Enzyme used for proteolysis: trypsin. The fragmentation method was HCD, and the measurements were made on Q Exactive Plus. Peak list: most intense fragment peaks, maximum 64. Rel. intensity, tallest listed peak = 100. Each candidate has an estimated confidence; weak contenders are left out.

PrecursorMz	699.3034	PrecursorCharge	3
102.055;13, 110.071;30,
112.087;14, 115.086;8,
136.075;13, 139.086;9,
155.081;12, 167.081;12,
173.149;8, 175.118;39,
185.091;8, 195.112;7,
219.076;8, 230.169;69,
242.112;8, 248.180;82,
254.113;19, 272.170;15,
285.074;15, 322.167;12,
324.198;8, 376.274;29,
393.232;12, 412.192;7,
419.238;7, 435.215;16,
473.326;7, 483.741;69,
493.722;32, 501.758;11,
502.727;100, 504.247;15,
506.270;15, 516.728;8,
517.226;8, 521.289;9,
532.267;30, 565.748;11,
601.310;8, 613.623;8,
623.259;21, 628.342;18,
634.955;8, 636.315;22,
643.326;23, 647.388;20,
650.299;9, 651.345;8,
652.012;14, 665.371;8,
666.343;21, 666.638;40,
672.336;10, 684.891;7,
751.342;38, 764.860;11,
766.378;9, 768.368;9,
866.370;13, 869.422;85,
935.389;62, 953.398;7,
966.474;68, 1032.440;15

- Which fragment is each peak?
  y1 +R at 175.118, y2 +P at 272.170, y3 +F at 419.238, y4 +S at 506.270, y5 +H at 643.326, y5++ at 322.167, y7 +PE at 869.422, y7++ at 435.215, y8 +P at 966.474, y8++ at 483.741, y9++ +P at 532.267, b1 +[TMT6plex]-Y at 393.232, b2 +Q at 521.289, b3 +D at 636.315, b4 +D at 751.342, b5 +D at 866.370, b6-H3PO4 at 935.389, b7-H3PO4 at 1032.440, parent-H3PO4+++ at 666.638, internal PP at 195.112, Imm-E at 102.055, Imm-H at 110.071, Imm-R-NH3 at 112.087, Imm-Y at 136.075, cleaved tag at 230.169

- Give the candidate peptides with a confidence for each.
  [TMT6plex]-YQDDDS[Phospho]PPPEHSFPR
How sure: 0.99

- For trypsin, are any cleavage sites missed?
  None.